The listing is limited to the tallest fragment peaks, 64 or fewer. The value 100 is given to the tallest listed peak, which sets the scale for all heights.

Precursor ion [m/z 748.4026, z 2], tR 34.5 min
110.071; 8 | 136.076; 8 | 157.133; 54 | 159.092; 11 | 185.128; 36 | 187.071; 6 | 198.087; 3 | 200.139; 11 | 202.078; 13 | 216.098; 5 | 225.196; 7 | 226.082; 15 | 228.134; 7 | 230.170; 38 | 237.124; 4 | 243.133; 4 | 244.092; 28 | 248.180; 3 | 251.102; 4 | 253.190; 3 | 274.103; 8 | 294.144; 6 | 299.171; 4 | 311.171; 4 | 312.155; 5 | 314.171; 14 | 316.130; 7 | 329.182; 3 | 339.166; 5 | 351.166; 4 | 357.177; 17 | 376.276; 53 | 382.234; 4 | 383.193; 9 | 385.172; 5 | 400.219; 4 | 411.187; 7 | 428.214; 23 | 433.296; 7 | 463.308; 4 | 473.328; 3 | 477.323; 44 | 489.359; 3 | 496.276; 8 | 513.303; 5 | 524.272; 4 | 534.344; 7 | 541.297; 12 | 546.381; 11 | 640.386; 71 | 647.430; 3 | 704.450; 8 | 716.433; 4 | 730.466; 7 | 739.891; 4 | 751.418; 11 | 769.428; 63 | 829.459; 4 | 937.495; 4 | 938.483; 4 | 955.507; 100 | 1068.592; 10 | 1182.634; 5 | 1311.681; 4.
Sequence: AIENIWEYTK(tmt)
Reliability: confident
Precursor mass error: -1.0 ppm
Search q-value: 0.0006
Interpreted peaks: 376.276 y1, 477.323 y2, 640.386 y3, 769.428 y4, 955.507 y5, 1068.592 y6, 1182.634 y7, 1311.681 y8, 185.128 b2, 314.171 b3, 428.214 b4, 541.297 b5, 751.418 y4-H2O, 937.495 y5-H2O, 938.483 y5-NH3, 411.187 b4-NH3, 524.272 b5-NH3, 157.133 a2, 400.219 a4, 513.303 a5, 739.891 prec-NH3^2+, 200.139 int(NI-CO), 216.098 int(EN-CO), 226.082 int(EN-H2O), 228.134 int(NI), 243.133 int(IE), 244.092 int(EN), 316.130 int(WE), 339.166 int(IEN-H2O), 357.177 int(IEN), 136.076 imm. Y, 159.092 imm. W, 230.170 cleaved tag

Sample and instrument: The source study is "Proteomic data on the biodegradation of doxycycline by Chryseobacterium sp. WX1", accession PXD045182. Source organism: Chryseobacterium sp. P567. Sample conditions: strain: WX1; material: cells; time: 24 h; medium: doxycycline degradation medium. The digest was prepared with trypsin. Instrument: Orbitrap Exploris 480 (fragmentation by HCD).